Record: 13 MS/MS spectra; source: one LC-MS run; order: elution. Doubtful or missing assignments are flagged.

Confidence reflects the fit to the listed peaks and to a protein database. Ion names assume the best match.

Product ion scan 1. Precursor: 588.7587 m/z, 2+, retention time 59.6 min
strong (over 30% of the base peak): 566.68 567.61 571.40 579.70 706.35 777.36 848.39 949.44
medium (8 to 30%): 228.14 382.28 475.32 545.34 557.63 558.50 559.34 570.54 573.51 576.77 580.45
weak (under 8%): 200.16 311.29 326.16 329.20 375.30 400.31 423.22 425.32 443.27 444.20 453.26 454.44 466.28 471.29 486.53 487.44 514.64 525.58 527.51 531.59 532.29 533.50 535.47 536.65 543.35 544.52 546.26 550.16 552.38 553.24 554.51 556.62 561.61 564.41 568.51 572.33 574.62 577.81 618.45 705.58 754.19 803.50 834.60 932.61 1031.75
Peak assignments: p-H2O(2+) = 579.70 | y8 = 949.44 | y7 = 848.39 | y6 = 777.36 | y5 = 706.35 | b2 = 228.14 | y8(2+) = 475.32 | b4-H2O = 382.28 | a2 = 200.16 | a5 = 443.27 | b5 = 471.29 | b3-H2O = 311.29 | y3 = 444.20 | b3 = 329.20 | b6 = 618.45 | b5-H2O = 453.26 | b4 = 400.31
Candidate sequences: {"NLTAAFDAH[Carbamidomethyl]C[Carbamidomethyl]": "leaning, 70%", "none of these": "doubtful, 30%"}

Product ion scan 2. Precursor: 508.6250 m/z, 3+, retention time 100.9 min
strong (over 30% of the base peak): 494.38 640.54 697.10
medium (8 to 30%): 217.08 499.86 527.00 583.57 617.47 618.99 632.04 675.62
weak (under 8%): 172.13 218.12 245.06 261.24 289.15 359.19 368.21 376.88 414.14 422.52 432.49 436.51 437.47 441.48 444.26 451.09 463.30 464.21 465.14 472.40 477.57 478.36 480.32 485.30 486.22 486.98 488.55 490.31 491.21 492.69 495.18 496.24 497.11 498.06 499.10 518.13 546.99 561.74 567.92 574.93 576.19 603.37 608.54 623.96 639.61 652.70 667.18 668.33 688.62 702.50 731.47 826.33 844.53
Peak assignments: y10(2+) = 640.54 | y11(2+) = 697.10 | a2 = 217.08 | y8(2+) = 527.00 | y9(2+) = 583.57 | b2 = 245.06 | y6(2+) = 376.88 | b3 = 359.19 | y4-NH3 = 485.30 | y7(2+) = 441.48
Candidate sequences: {"MLNIK[Carbamyl]EIHELIK": "fairly confident, 85%", "none of these": "doubtful, 15%"}
Formula: C68H118N18O19S; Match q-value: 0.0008; Source protein: Biotin carboxyl carrier protein of acetyl-CoA carboxylase (accB, P49786); Protein's organism: Bacillus subtilis; Residues whose order the peaks leave open: I7-K12

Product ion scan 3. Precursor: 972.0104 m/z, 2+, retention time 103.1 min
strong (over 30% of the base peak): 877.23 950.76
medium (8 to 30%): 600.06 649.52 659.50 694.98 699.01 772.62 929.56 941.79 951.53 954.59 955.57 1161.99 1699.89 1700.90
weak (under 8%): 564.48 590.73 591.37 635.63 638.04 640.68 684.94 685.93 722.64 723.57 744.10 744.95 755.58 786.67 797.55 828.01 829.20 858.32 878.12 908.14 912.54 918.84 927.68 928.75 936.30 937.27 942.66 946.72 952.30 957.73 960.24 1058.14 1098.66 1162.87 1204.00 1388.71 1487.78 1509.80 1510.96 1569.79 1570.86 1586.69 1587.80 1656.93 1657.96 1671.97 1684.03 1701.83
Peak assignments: y16(2+) = 877.23 | b15 = 1699.89 | b15 iso1 = 1700.90 | b12(2+) = 694.98 | b11(2+) = 659.50 | b14 = 1586.69 | b12 = 1388.71 | b14-NH3 = 1569.79 | b13 = 1487.78 | b14-NH3 iso1 = 1570.86
Candidate sequences: {"[Carbamyl]-FPSGTQEWNRAAVVIPK": "doubtful, 35%", "none of these": "leaning, 65%"}

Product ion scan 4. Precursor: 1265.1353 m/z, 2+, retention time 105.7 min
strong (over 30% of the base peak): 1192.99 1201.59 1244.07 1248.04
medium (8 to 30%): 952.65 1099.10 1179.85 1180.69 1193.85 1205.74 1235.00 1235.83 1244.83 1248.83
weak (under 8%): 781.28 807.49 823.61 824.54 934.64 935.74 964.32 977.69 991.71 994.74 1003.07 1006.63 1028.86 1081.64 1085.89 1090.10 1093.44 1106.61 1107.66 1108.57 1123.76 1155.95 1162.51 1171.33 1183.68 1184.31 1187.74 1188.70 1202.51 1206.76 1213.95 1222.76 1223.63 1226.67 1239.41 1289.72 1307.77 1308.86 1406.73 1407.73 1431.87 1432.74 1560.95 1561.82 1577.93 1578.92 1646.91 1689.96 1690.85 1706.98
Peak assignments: y8 = 952.65 | b9-NH3 = 1205.74 | y9 = 1081.64 | y11 = 1307.77 | y12 = 1406.73 | b9-NH3 iso1 = 1206.76 | y8-H2O = 934.64 | y7 = 823.61 | b11-NH3 = 1431.87 | b11-NH3 iso1 = 1432.74 | b9 = 1222.76 | y11 iso1 = 1308.86 | b8-NH3 = 1106.61 | b7 = 994.74 | y14-NH3 = 1646.91 | b12-NH3 = 1560.95 | b9 iso1 = 1223.63 | y12 iso1 = 1407.73 | b7-NH3 = 977.69 | b13-NH3 = 1689.96 | b12 = 1577.93 | b13 = 1706.98 | b13-NH3 iso1 = 1690.85 | b12 iso1 = 1578.92 | y11-H2O = 1289.72 | b8 = 1123.76 | y8-H2O iso1 = 935.74
Candidate sequences: {"[Carbamyl]-LYRSFRQEVPEEEYTIELGK": "doubtful, 30%", "none of these": "leaning, 70%"}

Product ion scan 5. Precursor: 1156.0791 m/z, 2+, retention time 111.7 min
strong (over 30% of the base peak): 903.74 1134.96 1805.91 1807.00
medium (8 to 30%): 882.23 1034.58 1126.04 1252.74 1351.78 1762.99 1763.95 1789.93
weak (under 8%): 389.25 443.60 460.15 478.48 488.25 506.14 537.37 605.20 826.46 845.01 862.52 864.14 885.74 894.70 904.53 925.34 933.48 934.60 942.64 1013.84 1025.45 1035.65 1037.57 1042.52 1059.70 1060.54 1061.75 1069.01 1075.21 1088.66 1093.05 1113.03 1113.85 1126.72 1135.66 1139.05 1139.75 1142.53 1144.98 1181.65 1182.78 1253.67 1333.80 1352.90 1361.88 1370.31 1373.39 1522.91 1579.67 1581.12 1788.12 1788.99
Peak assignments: y17(2+) = 903.74 | y17 = 1805.91 | y17 iso1 = 1807.00 | y12 = 1252.74 | y13 = 1351.78 | y10 = 1034.58 | y12 iso1 = 1253.67 | y17-NH3 = 1788.99 | y13 iso1 = 1352.90 | y11 = 1181.65 | y9 = 933.48 | y11 iso1 = 1182.78 | b10 = 1059.70 | y17-H2O(2+) = 894.70 | y10 iso1 = 1035.65 | b4-H2O = 389.25 | y9 iso1 = 934.60 | b10 iso1 = 1060.54 | y8 = 862.52
Candidate sequences: {"YGVSVPEGK[Carbamyl]VAFTAEEAVESAK": "tentative, 40%", "none of these": "tentative, 60%"}

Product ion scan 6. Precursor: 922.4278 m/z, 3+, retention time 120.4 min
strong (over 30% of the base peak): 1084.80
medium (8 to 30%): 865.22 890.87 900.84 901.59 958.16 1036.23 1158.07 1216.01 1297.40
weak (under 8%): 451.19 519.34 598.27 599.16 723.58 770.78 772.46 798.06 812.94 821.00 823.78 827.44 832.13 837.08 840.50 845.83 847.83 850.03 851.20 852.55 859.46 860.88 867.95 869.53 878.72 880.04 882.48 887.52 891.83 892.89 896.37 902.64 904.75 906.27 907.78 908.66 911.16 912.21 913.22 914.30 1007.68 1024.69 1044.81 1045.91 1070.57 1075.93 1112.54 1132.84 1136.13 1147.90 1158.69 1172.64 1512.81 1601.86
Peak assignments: y21(2+) = 1084.80 | y18(2+) = 958.16 | y24(3+) = 865.22 | y24(2+) = 1297.40 | y22(2+) = 1158.07 | y20(2+) = 1036.23 | b22(2+) or y23(2+) = 1216.01 | b3 = 451.19 | b7 = 851.20 | y17(2+) = 907.78 | b4 = 598.27 | y19(2+) = 1007.68 | y16(2+) = 827.44 | y5 = 519.34 | b9 = 1112.54 | b4 iso1 = 599.16
Candidate sequences: {"[Carbamyl]-EYDFPGVTC[Carbamidomethyl]ISVNDEVAHGIPSTSK": "fairly confident, 85%", "none of these": "doubtful, 15%"}
Formula: C119H181N31O43S; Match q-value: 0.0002; Source protein: Methionine aminopeptidase 2 (mapB, O34484); Protein's organism: Bacillus subtilis; Residues whose order the peaks leave open: Y2-D3, I10-I20, P21-K25

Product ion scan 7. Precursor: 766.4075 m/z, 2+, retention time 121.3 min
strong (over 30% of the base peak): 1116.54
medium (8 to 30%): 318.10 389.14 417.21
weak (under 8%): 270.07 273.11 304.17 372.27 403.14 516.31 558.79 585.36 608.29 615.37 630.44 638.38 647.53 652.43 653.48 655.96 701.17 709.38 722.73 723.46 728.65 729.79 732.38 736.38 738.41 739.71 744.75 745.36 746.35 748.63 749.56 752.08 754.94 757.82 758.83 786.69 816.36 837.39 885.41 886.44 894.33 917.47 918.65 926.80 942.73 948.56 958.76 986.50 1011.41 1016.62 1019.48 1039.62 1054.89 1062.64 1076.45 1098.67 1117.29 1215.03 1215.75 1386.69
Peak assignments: y7 = 816.36 | b4 = 516.31
Candidate sequences: {"[Carbamyl]-EMVIVTDDQVVIK": "tentative, 40%", "none of these": "tentative, 60%"}

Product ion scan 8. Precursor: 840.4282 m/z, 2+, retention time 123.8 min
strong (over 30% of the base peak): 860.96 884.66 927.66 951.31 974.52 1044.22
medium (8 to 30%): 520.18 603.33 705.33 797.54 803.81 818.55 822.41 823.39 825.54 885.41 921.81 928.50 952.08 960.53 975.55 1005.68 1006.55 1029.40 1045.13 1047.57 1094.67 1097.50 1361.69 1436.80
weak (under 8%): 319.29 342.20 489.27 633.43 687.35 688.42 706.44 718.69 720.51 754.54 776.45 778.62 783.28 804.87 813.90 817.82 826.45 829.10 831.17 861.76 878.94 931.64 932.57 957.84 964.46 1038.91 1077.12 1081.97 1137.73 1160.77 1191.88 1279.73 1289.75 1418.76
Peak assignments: y10 = 1047.57 | y13 = 1436.80 | y6 = 603.33 | b4 = 520.18 | b12 = 1361.69 | y9 = 960.53 | y11 = 1160.77 | b8 = 964.46 | y5 = 489.27 | y12 = 1289.75 | b6 = 720.51 | b5 = 633.43 | y3 = 319.29 | y13-H2O = 1418.76
Candidate sequences: {"[Carbamidomethyl]-SVFEISDEINGLATK": "doubtful, 35%", "none of these": "leaning, 65%"}

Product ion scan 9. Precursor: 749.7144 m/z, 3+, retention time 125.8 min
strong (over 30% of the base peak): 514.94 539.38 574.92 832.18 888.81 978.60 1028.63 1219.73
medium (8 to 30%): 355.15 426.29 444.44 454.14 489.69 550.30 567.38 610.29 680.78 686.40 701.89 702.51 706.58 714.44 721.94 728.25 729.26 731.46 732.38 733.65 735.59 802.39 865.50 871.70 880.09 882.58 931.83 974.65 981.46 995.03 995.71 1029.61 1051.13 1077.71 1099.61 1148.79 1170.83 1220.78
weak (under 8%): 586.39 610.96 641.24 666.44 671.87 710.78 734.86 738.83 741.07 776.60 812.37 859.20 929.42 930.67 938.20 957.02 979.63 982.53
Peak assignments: b9(2+) = 574.92 | y9 = 1028.63 | b8(2+) = 539.38 | y9(2+) = 514.94 | b7 = 978.60 | b10 = 1219.73 | y9 iso1 = 1029.61 | y7 = 802.39 | b8 = 1077.71 | b9 = 1148.79 | b12-H2O(2+) = 714.44 | y10(2+) = 550.30 | b10 iso1 = 1220.78 | b10(2+) = 610.29 | y10 = 1099.61 | y11 = 1170.83 | b6 = 865.50 | b18(2+) = 1051.13 | b7 iso1 = 979.63
Candidate sequences: {"[Carbamyl]-NIRFMC[Carbamidomethyl]LVAAPEGVEELQK": "leaning, 70%", "none of these": "doubtful, 30%"}

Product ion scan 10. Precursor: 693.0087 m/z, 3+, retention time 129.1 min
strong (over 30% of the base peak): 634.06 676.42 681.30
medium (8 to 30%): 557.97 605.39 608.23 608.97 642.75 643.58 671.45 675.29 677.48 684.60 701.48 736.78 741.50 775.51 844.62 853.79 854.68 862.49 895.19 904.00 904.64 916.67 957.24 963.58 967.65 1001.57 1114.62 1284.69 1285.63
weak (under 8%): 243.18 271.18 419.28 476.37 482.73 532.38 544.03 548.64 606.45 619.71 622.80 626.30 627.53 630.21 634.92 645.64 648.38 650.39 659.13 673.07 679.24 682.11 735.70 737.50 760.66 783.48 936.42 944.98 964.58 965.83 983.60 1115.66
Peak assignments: y6 = 676.42 | b11(2+) = 608.23 | y5 = 605.39 | b13(2+) = 701.48 | y6 iso1 = 677.48 | b10(2+) = 557.97 | b10 = 1114.62 | y16-H2O(2+) = 895.19 | y16(2+) = 904.00 | b9 = 1001.57 | y9 = 963.58 | b18-H2O(2+) = 957.24 | b12-H2O = 1284.69 | y7 = 775.51 | y8 = 862.49 | b14(2+) = 736.78 | b17(2+) = 916.67 | b12-H2O iso1 = 1285.63 | y15-H2O(2+) or y8-H2O = 844.62 | y15(2+) = 853.79 | b10 iso1 = 1115.66 | y4 = 476.37 | y5 iso1 = 606.45 | b3 = 271.18 | a3 = 243.18 | b6 = 648.38 | y9 iso1 = 964.58
Candidate sequences: {"[Carbamyl]-GAVTEFDHTLTSVAEETVK": "leaning, 80%", "none of these": "doubtful, 20%"}

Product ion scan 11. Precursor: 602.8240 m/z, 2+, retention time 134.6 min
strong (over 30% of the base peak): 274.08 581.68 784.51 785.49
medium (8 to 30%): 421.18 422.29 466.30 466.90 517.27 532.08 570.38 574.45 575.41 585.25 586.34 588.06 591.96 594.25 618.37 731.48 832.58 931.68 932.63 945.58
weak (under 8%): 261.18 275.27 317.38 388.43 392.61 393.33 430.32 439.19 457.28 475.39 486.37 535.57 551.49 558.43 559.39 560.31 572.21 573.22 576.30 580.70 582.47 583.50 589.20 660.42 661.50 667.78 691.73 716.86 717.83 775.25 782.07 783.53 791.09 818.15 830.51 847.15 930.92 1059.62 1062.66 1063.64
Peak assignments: y7 = 784.51 | y7 iso1 = 785.49 | b2 = 274.08 | b3 = 421.18 | y9(2+) = 532.08 | y8(2+) = 466.30 | y8 = 931.68 | b3 iso1 = 422.29 | y5 = 574.45 | y4 = 517.27 | y9 = 1062.66 | y3 = 388.43 | a6 = 660.42 | y9 iso1 = 1063.64
Candidate sequences: {"[Carbamyl]-VMFPIGELQK": "leaning, 80%", "none of these": "doubtful, 20%"}

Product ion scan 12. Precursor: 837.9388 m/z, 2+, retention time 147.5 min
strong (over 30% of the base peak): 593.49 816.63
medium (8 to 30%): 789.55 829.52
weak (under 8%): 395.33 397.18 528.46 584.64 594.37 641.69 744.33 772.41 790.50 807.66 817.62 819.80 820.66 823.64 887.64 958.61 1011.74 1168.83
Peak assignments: y10(2+) = 593.49 | y6 = 789.55 | y6 iso1 = 790.50 | y10-NH3 = 1168.83 | y8-NH3 = 958.61
Candidate sequences: {"[Carbamyl]-VMTDPIADMLTRIR": "tentative, 40%", "none of these": "tentative, 60%"}

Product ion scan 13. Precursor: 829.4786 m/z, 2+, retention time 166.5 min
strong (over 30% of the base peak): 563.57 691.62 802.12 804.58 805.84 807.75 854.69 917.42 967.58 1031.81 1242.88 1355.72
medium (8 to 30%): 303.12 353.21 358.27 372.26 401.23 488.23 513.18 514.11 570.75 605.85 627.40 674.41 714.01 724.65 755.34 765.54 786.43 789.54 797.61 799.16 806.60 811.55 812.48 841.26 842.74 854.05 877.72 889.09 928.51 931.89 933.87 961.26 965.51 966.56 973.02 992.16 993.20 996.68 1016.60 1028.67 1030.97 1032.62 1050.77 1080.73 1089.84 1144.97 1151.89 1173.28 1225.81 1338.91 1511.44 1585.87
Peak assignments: b11 = 1355.72 | b7 = 854.69 | y9 = 1031.81 | b8 = 967.58 | y5 = 563.57 | y6 = 691.62 | y7 = 804.58 | y8 = 917.42 | b10 = 1242.88 | y3 = 303.12 | b4 = 514.11 | b11-NH3 = 1338.91 | b10-NH3 = 1225.81 | y10 = 1144.97 | b5 = 627.40 | b3 = 401.23 | y9 iso1 = 1032.62 | y6-NH3 = 674.41
Candidate sequences: {"[Carbamyl]-LDELLNLIQFIGVK": "fairly confident, 85%", "none of these": "doubtful, 15%"}
Formula: C77H128N18O22; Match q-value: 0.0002; Source protein: Nicotinate-nucleotide adenylyltransferase (nadD, P54455); Protein's organism: Bacillus subtilis; Residues whose order the peaks leave open: L1-E3, G12-K14

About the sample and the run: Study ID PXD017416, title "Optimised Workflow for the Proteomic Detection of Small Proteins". Sample species: Bacillus subtilis subsp. subtilis str. 168. Cells sonicated; optional small-protein enrichment on 8.5 nm pore styrene-divinylbenzene resin; TCEP/iodoacetamide; digestion with trypsin, Lys-C or Arg-C (RapiGest in main experiment); C18 tips; nanoLC C18 20 cm; top20 CID on Orbitrap Elite or top10 HCD on Q Exactive. Experimental condition: strain: 168 trp+; material: cells; extract: Lys-C digest; method: LTQ Orbitrap Elite, CID. For digestion, trypsin was used. Frag. method: CID. Expect fragment mass errors of up to 0.5 m/z.